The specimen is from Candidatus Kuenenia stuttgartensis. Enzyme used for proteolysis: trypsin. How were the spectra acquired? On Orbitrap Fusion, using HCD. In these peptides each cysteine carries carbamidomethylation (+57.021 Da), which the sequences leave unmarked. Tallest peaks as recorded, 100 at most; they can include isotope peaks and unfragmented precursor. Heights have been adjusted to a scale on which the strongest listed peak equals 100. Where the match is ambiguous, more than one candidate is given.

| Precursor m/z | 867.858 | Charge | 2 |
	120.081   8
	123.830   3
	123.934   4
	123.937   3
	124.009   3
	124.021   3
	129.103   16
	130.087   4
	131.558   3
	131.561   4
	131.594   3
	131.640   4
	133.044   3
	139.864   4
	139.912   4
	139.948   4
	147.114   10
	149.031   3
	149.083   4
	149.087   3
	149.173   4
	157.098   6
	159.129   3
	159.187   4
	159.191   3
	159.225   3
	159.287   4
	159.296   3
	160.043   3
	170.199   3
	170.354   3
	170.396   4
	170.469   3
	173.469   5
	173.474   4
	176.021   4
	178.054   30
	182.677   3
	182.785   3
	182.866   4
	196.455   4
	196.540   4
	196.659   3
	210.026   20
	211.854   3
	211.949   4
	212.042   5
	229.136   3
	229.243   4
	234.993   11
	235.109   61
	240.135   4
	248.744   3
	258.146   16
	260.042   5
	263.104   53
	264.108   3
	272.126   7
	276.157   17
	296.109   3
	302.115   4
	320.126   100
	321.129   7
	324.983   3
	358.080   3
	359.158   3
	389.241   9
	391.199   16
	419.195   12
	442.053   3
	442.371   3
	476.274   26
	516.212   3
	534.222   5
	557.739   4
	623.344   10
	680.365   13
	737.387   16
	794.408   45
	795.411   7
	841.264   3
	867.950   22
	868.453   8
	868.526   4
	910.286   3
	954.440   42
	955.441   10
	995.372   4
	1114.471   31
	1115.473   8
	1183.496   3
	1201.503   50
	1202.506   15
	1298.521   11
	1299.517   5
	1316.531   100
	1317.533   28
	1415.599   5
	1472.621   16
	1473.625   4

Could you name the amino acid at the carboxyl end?
Lysine (K).

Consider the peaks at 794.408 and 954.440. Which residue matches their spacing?
The observed gap, 160.032, agrees with the residue mass of cysteine (C) with carbamidomethylation, 160.031.

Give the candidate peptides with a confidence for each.
DFGVDSCCGGGFSIEK
Estimated confidence: 0.99

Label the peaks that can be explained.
[(1316.53, "y12"), (320.13, "b3"), (235.11, "a2"), (263.10, "b2"), (1201.50, "y11"), (794.41, "y8"), (954.44, "y9"), (1114.47, "y10"), (1317.53, "y12 M+1"), (476.27, "y4"), (276.16, "y2"), (129.10, "y1-H2O"), (391.20, "a4"), (258.15, "y2-H2O"), (1472.62, "y14"), (737.39, "y7"), (1202.51, "y11 M+1"), (680.37, "y6"), (419.20, "b4"), (1298.52, "y12-H2O"), (955.44, "y9 M+1"), (147.11, "y1"), (623.34, "y5"), (389.24, "y3"), (1115.47, "y10 M+1"), (120.08, "Imm-F"), (795.41, "y8 M+1"), (272.13, "internal-GVD"), (321.13, "b3 M+1"), (157.10, "internal-GV"), (534.22, "b5"), (1299.52, "y12-H2O M+1"), (1415.60, "y13"), (557.74, "y10++"), (1473.63, "y14 M+1"), (130.09, "y1-NH3"), (302.12, "b3-H2O"), (359.16, "internal-GVDS"), (133.04, "Imm-C(cam)"), (1183.50, "y11-H2O"), (516.21, "b5-H2O"), (264.11, "b2 M+1")]

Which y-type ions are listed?
y1, y2, y3, y4, y5, y6, y7, y8, y9, y10, y11, y12, y13 and y14.

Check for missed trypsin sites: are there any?
Zero.

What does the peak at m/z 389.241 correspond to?
m/z 389.241: y3, the last 3 residues (IEK), charge 1+.

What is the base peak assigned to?
The ion y12 gives the peak at m/z 1316.531; it corresponds to the last 12 residues (DSCCGGGFSIEK), charge 1+.